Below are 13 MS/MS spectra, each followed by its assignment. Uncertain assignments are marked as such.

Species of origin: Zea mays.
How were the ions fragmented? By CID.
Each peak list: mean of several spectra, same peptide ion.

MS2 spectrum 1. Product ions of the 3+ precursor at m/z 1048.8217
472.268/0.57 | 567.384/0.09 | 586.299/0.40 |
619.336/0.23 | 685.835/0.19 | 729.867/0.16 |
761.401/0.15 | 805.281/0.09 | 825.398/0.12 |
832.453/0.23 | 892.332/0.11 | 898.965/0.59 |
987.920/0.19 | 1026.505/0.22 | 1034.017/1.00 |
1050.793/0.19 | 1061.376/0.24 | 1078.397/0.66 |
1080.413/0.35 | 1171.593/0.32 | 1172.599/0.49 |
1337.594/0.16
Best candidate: SSTEDGNNSWPSSPVAASQAPNQAAAFPDLK, 90%
Chemical formula: C134H202N38O50; Monoisotopic mass: 3143.4432 Da; Bond coverage: 9 of 30; Residues whose order the peaks leave open: S1-N8, P11-S18, Q19-A20, P21-Q23, P28-K31
Peak annotations: 472.268 (y4), 586.299 (y11^2), 619.336 (y5), 685.835 (y13^2), 761.401 (y7), 805.281 (b8), 832.453 (y8), 892.332 (b9), 1034.017 (y21^2), 1061.376 (b10-NH3), 1078.397 (b10), 1171.593 (y11)

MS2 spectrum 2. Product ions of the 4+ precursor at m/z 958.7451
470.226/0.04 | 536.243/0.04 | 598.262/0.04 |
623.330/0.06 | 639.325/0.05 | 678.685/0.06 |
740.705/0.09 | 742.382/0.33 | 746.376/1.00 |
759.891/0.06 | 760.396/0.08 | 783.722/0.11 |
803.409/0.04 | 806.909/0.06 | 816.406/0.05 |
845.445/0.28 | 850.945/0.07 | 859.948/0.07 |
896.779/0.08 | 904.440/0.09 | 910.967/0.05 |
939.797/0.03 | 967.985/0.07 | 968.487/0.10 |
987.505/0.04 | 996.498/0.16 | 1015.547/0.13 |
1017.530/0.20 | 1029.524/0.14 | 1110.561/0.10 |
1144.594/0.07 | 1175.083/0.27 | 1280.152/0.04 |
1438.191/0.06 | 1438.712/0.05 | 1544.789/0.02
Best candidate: RIPGLHQDTNISSVSITDVWEPIEEGLVPLEMTR, 90%
Chemical formula: C168H271N45O55S; Monoisotopic mass: 3830.9513 Da; Bond coverage: 14 of 33; Residues whose order the peaks leave open: R1-I11, S12-V14, T17-D18, P22-I23, G26-L27, P29-L30, E31-R34
Peak annotations: 536.243 (y4), 623.330 (b11^2), 639.325 (internal PIEEGL), 678.685 (b19^3), 740.705 (b20^3), 742.382 (y13^2), 746.376 (y6), 759.891 (b14^2), 760.396 (b14^2 13C), 783.722 (b21^3), 803.409 (b15^2), 806.909 (y14^2), 845.445 (y7), 850.945 (b16-H2O^2), 859.948 (b16^2), 896.779 (b24^3), 939.797 (b25^3), 967.985 (b18^2), 968.487 (b18^2 13C), 996.498 (b27^3), 1015.547 (y9), 1017.530 (b19^2), 1029.524 (b28^3), 1110.561 (b20^2), 1144.594 (y10), 1175.083 (b21^2), 1280.152 (b23^2)

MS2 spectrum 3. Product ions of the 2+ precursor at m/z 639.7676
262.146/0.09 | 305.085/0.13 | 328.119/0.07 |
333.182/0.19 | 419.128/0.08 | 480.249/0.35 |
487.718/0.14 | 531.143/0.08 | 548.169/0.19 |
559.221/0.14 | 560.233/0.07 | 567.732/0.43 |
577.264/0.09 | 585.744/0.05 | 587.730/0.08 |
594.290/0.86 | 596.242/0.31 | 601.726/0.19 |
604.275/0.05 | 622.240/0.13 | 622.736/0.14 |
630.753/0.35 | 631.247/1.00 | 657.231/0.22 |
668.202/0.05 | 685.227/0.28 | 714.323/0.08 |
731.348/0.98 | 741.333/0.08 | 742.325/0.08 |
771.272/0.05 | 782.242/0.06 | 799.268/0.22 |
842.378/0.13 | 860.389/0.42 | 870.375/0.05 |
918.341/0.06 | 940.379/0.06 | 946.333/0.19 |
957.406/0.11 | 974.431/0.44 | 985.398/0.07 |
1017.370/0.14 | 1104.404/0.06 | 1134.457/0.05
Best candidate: SGC[Carbamidomethyl]NEHNFASR, 99%
Chemical formula: C50H75N19O19S; Monoisotopic mass: 1277.5207 Da; Bond coverage: 10 of 10; Residues whose order the peaks leave open: none
Peak annotations: 262.146 (y2), 305.085 (b3), 333.182 (y3), 419.128 (b4), 480.249 (y4), 487.718 (y8^2), 531.143 (b5-NH3), 548.169 (b5), 559.221 (y9-NH3^2), 567.732 (y9^2), 577.264 (y5-NH3), 587.730 (y10-NH3^2), 594.290 (y5), 596.242 (y10^2), 630.753 (precursor-H2O^2), 631.247 (precursor-NH3^2), 657.231 (a6), 668.202 (b6-NH3), 685.227 (b6), 714.323 (y6-NH3), 731.348 (y6), 771.272 (a7), 782.242 (b7-NH3), 799.268 (b7), 842.378 (y7-H2O), 860.389 (y7), 918.341 (a8), 946.333 (b8), 957.406 (y8-NH3), 974.431 (y8), 1017.370 (b9), 1104.404 (b10), 1134.457 (y9)

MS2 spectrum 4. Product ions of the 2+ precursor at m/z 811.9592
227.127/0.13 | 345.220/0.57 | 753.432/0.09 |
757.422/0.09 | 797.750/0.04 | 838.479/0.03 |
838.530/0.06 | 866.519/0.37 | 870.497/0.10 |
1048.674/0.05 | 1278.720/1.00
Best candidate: SRPLEVALPISDPTK, 60%
Peak annotations: 345.220 (y3), 753.432 (b7), 757.422 (y7), 838.530 (a8), 866.519 (b8), 870.497 (y8), 1278.720 (b12)

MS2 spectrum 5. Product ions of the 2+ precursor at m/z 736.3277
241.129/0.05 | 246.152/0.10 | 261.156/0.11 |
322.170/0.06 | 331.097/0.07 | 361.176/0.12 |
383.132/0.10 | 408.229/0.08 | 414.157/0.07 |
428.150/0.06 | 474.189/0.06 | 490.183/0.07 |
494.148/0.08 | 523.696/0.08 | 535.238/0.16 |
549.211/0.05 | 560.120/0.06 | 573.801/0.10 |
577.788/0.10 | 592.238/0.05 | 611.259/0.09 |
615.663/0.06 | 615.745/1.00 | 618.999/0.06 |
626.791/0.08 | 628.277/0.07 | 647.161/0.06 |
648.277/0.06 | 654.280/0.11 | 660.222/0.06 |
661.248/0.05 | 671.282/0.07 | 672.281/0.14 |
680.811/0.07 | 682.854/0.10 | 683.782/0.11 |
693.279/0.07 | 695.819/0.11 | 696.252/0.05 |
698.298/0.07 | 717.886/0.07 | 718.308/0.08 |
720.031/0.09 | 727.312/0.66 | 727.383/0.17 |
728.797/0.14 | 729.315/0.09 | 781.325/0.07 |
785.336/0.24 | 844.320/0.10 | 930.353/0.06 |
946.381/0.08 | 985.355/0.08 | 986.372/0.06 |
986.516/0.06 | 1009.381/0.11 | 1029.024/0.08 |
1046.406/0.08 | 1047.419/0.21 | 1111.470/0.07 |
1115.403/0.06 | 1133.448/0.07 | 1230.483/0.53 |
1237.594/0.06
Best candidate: QLPSTC[Carbamidomethyl]SYSSDAR, 99%
Chemical formula: C59H94N18O24S; Monoisotopic mass: 1470.6409 Da; Bond coverage: 9 of 12; Residues whose order the peaks leave open: T5-C6, A12-R13
Peak annotations: 246.152 (y2), 322.170 (b3-NH3), 361.176 (y3), 523.696 (y9^2), 535.238 (y5), 615.745 (y11^2), 672.281 (y12^2), 696.252 (internal PSTC[Carbamidomethyl]SY), 698.298 (y6), 727.312 (precursor-H2O^2), 785.336 (y7), 1046.406 (y9), 1111.470 (b10), 1115.403 (y10-H2O), 1133.448 (y10), 1230.483 (y11)

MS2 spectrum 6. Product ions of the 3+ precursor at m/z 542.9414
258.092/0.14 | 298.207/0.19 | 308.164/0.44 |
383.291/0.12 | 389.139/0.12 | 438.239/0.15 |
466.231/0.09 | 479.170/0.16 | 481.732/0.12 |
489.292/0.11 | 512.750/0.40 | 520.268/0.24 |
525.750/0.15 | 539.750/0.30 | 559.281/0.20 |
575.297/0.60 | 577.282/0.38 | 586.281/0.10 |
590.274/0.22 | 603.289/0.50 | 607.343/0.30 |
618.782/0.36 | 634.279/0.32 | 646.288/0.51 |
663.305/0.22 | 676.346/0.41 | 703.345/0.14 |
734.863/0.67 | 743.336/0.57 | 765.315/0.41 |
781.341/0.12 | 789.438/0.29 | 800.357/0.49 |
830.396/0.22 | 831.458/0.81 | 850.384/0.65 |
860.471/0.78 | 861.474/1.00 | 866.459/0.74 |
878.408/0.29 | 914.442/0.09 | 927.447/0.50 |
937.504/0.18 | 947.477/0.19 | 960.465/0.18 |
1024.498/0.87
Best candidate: SAGLHHPPYFEMIK, 99%
Chemical formula: C76H111N19O19S; Monoisotopic mass: 1625.8024 Da; Bond coverage: 7 of 13; Residues whose order the peaks leave open: S1-A2, G3-H5, Y9-F10, M12-K14
Peak annotations: 308.164 (internal GLH), 438.239 (a5), 466.231 (b5), 512.750 (y8^2), 520.268 (y4), 575.297 (a6), 603.289 (b6), 618.782 (b11^2), 634.279 (internal PPYFE), 734.863 (y12^2), 765.315 (internal PPYFEM), 781.341 (internal PYFEMI), 830.396 (y6), 927.447 (y7), 1024.498 (y8)

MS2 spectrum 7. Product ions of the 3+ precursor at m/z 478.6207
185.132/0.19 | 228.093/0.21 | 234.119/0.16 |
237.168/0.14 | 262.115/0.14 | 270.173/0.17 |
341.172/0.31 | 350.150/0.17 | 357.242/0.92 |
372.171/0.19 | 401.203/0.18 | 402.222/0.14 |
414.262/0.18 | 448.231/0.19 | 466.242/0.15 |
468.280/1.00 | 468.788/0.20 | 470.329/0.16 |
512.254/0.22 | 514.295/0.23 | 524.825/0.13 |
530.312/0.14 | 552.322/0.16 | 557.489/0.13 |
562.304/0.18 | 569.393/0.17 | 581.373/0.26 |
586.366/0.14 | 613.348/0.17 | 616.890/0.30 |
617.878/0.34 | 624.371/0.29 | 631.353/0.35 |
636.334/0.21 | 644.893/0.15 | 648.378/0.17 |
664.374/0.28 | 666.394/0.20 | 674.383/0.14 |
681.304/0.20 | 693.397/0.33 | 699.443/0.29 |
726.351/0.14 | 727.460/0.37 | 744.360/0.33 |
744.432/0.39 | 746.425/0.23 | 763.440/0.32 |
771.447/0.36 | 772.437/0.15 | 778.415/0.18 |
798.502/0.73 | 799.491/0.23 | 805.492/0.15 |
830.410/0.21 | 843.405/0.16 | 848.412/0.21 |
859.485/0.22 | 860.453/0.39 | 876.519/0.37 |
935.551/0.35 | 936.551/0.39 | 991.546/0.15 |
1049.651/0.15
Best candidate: SNAILHAGTVLPIK, 99%
Chemical formula: C65H112N18O18; Monoisotopic mass: 1432.8402 Da; Bond coverage: 9 of 13; Residues whose order the peaks leave open: S1-N2, G8-T9, P12-K14
Peak annotations: 357.242 (y3), 468.280 (y9^2), 468.788 (y9^2 13C), 470.329 (y4), 524.825 (y10^2), 569.393 (y5), 581.373 (y11^2), 616.890 (y12^2), 636.334 (b6), 727.460 (y7), 798.502 (y8), 848.412 (b9-NH3), 935.551 (y9), 936.551 (y9 13C)

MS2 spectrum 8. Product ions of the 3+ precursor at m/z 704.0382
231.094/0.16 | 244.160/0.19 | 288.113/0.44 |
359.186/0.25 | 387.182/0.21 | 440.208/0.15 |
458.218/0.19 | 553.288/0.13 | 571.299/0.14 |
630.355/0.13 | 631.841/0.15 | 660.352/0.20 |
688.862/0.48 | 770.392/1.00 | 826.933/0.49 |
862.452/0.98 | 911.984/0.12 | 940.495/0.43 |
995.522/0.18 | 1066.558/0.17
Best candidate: TEGVAIYGGPVAHEVLC[Carbamidomethyl]IPK, 99%
Chemical formula: C95H152N24O28S; Monoisotopic mass: 2109.0929 Da; Bond coverage: 12 of 19; Residues whose order the peaks leave open: T1-E2, P10-V11, H13-V15, L16-I18, P19-K20
Peak annotations: 231.094 (b2), 244.160 (y2), 288.113 (b3), 359.186 (a4), 387.182 (b4), 440.208 (b5-H2O), 458.218 (b5), 553.288 (b6-H2O), 571.299 (b6), 630.355 (y5), 631.841 (y11^2), 660.352 (y12^2), 688.862 (y13^2), 770.392 (y14^2), 826.933 (y15^2), 862.452 (y16^2), 911.984 (y17^2), 940.495 (y18^2), 995.522 (y8), 1066.558 (y9)

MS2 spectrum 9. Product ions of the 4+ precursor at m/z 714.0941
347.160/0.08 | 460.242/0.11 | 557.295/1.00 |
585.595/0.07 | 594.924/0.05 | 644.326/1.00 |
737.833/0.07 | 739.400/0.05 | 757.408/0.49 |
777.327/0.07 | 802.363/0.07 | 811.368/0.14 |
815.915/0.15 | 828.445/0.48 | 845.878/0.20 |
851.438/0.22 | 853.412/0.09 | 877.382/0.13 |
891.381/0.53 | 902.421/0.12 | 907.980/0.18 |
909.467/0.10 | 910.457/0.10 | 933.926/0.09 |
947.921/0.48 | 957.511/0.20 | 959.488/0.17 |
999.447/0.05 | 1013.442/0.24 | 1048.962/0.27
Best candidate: SLEELHSLPDHDTFC[Carbamidomethyl]LMALSPLDGR, 90%
Chemical formula: C123H193N33O41S2; Monoisotopic mass: 2852.3473 Da; Bond coverage: 10 of 24; Residues whose order the peaks leave open: S1-T13, D23-R25
Peak annotations: 347.160 (y3), 460.242 (y4), 557.295 (y5), 644.326 (y6), 737.833 (b13^2), 739.400 (y7-H2O), 757.408 (y7), 802.363 (b14-H2O^2), 811.368 (b14^2), 828.445 (y8), 891.381 (b15^2), 947.921 (b16^2), 959.488 (y9), 1013.442 (b17^2), 1048.962 (b18^2)

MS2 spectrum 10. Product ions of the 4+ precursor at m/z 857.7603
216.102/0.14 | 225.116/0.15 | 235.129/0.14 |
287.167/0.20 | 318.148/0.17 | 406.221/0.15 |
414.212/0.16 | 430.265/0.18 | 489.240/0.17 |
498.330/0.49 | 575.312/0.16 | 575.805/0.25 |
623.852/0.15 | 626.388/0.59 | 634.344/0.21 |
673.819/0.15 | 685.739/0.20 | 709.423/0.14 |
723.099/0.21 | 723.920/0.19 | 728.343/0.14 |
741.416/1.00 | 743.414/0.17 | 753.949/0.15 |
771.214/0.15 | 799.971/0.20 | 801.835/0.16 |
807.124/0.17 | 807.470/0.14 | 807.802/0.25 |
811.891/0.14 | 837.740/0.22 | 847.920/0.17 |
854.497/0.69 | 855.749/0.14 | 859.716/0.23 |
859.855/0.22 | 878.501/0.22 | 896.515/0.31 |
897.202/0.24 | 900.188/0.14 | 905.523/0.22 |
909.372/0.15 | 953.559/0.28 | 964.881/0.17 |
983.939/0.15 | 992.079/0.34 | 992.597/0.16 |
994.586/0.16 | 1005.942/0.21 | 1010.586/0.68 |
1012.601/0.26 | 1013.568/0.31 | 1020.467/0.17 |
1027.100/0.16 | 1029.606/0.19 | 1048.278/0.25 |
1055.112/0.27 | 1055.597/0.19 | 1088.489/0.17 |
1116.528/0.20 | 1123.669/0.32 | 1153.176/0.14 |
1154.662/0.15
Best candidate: SFITGKPLFGTLIALLHNGKPVIGVIDQPILR, 90%
Chemical formula: C162H267N41O40; Monoisotopic mass: 3427.0119 Da; Bond coverage: 14 of 31; Residues whose order the peaks leave open: S1-K6, P7-T11, N18-K20, P21-V22, P29-R32
Peak annotations: 287.167 (internal TGK), 498.330 (y4), 575.312 (b11^2), 626.388 (y5), 634.344 (b6), 723.920 (b14^2), 741.416 (y6), 854.497 (y7), 878.501 (y16^2), 896.515 (b26^3), 905.523 (b17^2), 953.559 (y8), 1010.586 (y9), 1027.100 (y19^2), 1055.112 (b20^2), 1055.597 (b20^2 13C), 1123.669 (y10), 1153.176 (b22^2)

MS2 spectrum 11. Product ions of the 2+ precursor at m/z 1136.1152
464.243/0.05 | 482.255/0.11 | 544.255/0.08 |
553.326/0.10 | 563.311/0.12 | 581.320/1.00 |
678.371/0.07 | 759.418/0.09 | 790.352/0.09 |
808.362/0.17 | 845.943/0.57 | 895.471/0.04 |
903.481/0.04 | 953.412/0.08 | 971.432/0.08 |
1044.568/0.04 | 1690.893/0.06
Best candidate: SPPSLVPPAGPTPGGSLPLSSIDK, 60%
Peak annotations: 464.243 (b5-H2O), 482.255 (b5), 553.326 (a6), 563.311 (b6-H2O), 581.320 (b6), 678.371 (b7), 759.418 (y7), 845.943 (y18^2), 895.471 (y19^2), 903.481 (b10), 1690.893 (y18)

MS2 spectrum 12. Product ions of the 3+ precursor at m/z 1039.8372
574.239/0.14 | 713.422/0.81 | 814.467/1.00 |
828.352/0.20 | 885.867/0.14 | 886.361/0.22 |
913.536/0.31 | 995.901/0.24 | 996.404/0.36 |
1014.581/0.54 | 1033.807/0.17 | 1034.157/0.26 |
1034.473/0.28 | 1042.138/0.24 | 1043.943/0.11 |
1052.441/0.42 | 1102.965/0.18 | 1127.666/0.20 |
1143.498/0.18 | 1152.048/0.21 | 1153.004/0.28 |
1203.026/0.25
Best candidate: SSNGVEGEETDHNSLVDGYITVTPLGALSR, 90%
Chemical formula: C131H209N37O51; Monoisotopic mass: 3116.4898 Da; Bond coverage: 8 of 29; Residues whose order the peaks leave open: S1-E6, G7-V16, G18-Y19, P24-R30
Peak annotations: 574.239 (b6), 713.422 (y7), 814.467 (y8), 828.352 (b16^2), 885.867 (b17^2), 886.361 (b17^2 13C), 913.536 (y9), 995.901 (b19^2), 996.404 (b19^2 13C), 1014.581 (y10), 1034.157 (precursor-NH3^3), 1052.441 (b20^2), 1102.965 (b21^2), 1127.666 (y11), 1143.498 (b22-H2O^2), 1203.026 (b23^2)

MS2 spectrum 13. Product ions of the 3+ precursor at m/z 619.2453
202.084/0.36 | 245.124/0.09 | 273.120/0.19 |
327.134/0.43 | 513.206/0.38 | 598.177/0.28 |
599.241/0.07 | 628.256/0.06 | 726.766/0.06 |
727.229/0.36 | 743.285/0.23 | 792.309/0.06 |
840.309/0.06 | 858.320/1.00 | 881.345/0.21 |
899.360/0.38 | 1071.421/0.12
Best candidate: SGGAPGGDADGGVDDDHDEL, 90%
Chemical formula: C72H106N22O36; Monoisotopic mass: 1854.7140 Da; Bond coverage: 8 of 19; Residues whose order the peaks leave open: S1-G3, P5-D8, A9-D10, D16-L20
Peak annotations: 202.084 (b3), 245.124 (a4), 273.120 (b4), 327.134 (internal PGGD), 599.241 (b8), 628.256 (y5), 743.285 (y6), 792.309 (y16^2), 840.309 (y7-H2O), 858.320 (y7), 881.345 (b12-H2O), 899.360 (b12), 1071.421 (y10)